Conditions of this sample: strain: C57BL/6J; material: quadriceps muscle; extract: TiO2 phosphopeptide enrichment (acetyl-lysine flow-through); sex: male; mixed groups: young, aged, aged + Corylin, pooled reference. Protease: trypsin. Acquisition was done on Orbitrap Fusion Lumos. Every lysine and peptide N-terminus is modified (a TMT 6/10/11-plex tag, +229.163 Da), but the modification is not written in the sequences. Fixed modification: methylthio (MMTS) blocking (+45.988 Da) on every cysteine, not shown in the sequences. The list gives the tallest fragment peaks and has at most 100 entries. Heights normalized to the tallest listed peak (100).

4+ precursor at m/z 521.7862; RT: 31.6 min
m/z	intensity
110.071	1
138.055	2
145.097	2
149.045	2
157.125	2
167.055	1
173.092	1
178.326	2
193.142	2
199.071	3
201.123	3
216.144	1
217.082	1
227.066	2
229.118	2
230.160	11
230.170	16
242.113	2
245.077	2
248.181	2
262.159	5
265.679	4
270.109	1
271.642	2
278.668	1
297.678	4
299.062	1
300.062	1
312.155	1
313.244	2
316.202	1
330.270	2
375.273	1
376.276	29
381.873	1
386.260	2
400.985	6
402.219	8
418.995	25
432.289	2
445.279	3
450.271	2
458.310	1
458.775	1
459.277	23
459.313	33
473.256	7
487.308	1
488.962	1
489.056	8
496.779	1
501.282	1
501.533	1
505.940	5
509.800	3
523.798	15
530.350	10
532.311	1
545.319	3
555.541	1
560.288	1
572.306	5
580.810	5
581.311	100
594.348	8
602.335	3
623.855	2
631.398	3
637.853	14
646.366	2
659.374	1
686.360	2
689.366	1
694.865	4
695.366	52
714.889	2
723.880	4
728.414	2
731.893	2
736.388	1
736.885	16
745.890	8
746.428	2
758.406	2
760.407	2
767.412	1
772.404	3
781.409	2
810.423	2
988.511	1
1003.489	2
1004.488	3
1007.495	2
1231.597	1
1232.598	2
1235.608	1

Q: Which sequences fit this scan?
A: {"GDASKEDIDTAM(ox)K": 0.99}

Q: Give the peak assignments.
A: 376.276 (y(1)), 262.159 (y(2)^2), 594.348 (y(3)), 297.678 (y(3)^2), 810.423 (y(5)), 402.219 (b(2)), 473.256 (b(3)), 560.288 (b(4)), 459.277 (b(5)^2), 523.798 (b(6)^2), 581.311 (b(7)^2), 637.853 (b(8)^2), 695.366 (b(9)^2), 745.890 (b(10)^2), 781.409 (b(11)^2), 459.313 (y(2)-CH4SO), 230.160 (y(2)-CH4SO^2), 530.350 (y(3)-CH4SO), 265.679 (y(3)-CH4SO^2), 631.398 (y(4)-CH4SO), 746.428 (y(5)-CH4SO), 450.271 (b(5)-H2O^2), 572.306 (b(7)-H2O^2), 686.360 (b(9)-H2O^2), 736.885 (b(10)-H2O^2), 772.404 (b(11)-H2O^2), 145.097 (TA-CO internal), 173.092 (TA internal), 199.071 (DT-H2O internal), 201.123 (DI-CO internal), 217.082 (DT internal), 227.066 (ED-H2O internal), 229.118 (DI internal), 245.077 (ED internal), 487.308 (KE internal), 602.335 (KED internal), 689.366 (SKED internal), 230.170 (whole tag)

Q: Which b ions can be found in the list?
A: b2, b3, b4, b5, b6, b7, b8, b9, b10 and b11.

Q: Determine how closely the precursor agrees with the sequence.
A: The theoretical m/z is 521.7842, which gives an error of +3.9 ppm.

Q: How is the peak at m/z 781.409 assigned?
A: m/z 781.409 represents b(11)^2, namely the first 11 residues (GDASKEDIDTA), charge 2+.